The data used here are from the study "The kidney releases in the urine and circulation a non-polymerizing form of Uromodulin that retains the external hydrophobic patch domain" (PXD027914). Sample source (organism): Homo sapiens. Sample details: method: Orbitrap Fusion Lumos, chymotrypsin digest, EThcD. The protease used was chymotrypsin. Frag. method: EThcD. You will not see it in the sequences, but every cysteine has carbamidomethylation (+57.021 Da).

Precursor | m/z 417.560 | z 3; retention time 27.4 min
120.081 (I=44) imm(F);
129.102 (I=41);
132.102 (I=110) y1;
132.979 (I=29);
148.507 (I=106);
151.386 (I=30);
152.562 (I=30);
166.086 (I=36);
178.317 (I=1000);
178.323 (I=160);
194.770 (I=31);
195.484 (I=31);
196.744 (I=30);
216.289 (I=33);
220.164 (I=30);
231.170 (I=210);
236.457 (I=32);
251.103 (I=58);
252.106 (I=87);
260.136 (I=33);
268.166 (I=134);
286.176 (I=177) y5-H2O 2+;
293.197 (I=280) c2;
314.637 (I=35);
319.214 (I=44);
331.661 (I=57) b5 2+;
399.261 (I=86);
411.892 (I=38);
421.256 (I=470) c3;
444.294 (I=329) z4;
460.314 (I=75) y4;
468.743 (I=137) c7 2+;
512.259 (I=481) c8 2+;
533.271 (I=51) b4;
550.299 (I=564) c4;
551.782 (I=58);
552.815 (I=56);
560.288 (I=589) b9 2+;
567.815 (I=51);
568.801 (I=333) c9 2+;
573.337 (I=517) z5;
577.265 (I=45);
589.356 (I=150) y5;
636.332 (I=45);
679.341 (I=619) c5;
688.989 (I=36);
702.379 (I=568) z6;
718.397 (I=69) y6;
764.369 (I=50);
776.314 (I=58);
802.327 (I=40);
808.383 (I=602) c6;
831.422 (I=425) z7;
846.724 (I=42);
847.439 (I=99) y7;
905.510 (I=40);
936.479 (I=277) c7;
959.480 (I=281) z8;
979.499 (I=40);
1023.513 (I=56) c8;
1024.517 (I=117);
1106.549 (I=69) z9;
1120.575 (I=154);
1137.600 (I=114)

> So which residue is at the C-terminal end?
L/I (leucine or isoleucine).

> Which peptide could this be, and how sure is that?
KFQEEEKSLL
Reliability: confident, 99%
Competing matches: none close

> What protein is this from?
Serum paraoxonase/arylesterase 1 (PON1, P27169), residues 145 to 154.